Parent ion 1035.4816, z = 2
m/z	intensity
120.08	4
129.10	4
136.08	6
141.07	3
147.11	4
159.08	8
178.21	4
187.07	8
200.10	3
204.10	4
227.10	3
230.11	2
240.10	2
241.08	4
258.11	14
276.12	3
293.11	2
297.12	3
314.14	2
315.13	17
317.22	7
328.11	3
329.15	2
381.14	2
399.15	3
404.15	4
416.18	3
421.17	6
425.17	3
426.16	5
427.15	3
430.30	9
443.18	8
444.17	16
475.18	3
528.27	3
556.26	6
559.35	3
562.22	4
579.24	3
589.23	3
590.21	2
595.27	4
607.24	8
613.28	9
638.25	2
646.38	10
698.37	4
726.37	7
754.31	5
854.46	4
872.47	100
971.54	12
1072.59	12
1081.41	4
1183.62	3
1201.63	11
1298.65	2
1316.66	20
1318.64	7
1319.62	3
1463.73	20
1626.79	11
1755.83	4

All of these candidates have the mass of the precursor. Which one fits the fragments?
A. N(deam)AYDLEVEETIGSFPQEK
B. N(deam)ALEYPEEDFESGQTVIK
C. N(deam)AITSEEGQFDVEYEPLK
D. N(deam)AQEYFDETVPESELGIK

Answer: D (N(deam)AQEYFDETVPESELGIK).

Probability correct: 98%
Interpreted peaks:
ion	m/z
imm F	120.08
y1-H2O	129.10
imm Y	136.08
y1	147.11
a2	159.08
b2	187.07
int(AQ)	200.10
int(PE)	227.10
int(QE-CO)	230.11
int(QE-H2O)	240.10
int(QE)	258.11
int(EY)	293.11
b3-H2O	297.12
int(PES)	314.14
b3	315.13
y3	317.22
int(AQE)	329.15
a4	416.18
int(QEY)	421.17
b4-H2O	426.16
b4-NH3	427.15
y4	430.30
int(PESE)	443.18
b4	444.17
int(PESEL)	556.26
y5	559.35
a5	579.24
b5-H2O	589.23
b5-NH3	590.21
b5	607.24
int(PESELG)	613.28
y6	646.38
b6	754.31
y8-H2O	854.46
y8	872.47
y9	971.54
y10	1072.59
b9-H2O	1081.41
y11-H2O	1183.62
y11	1201.63
y12-H2O	1298.65
y12	1316.66
y13	1463.73
y14	1626.79
y15	1755.83